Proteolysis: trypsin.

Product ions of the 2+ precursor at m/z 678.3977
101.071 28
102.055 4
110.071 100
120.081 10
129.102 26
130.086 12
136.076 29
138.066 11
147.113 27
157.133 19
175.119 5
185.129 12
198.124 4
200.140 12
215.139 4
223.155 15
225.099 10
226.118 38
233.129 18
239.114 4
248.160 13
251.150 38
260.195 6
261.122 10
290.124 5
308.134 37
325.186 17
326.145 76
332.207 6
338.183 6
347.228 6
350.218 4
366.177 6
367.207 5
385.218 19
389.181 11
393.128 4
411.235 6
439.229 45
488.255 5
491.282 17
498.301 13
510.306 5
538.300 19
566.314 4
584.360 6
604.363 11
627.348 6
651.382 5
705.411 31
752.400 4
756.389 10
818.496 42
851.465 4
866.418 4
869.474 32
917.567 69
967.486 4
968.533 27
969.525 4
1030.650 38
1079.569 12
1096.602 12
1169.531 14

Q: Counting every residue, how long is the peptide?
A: 13 amino acid residues.

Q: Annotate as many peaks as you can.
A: y_1 +K 147.113, y_2 +I 260.195, y_3 +S 347.228, y_5 +GS 491.282, y_6 +I 604.363, y_7 +T 705.411, y_8 +I 818.496, y_9 +V 917.567, y_10 +L 1030.650, y_11²⁺ +H 584.360, b_3 +TSH 326.145, b_4 +L 439.229, b_5 +V 538.300, b_6 +I 651.382, b_11 1096.602, y_1-H2O 129.102, y_1-NH3 130.086, b_3-H2O 308.134, a_4 411.235, a_5 510.306, IT internal 215.139, HL-CO internal 223.155, SH internal 225.099, HL internal 251.150, SHL internal 338.183, HLV internal 350.218, imm(H) 110.071

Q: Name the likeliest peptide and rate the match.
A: TSHLVITIGSSIK
Certainty: 99%
Likely interfering peptide: YPQVLEEIHTK [z=2] - y_2 248.160, b_2 261.122, y_3 385.218, b_3 389.181, y_4 498.301, y_5 627.348, y_6 756.389, y_7 869.474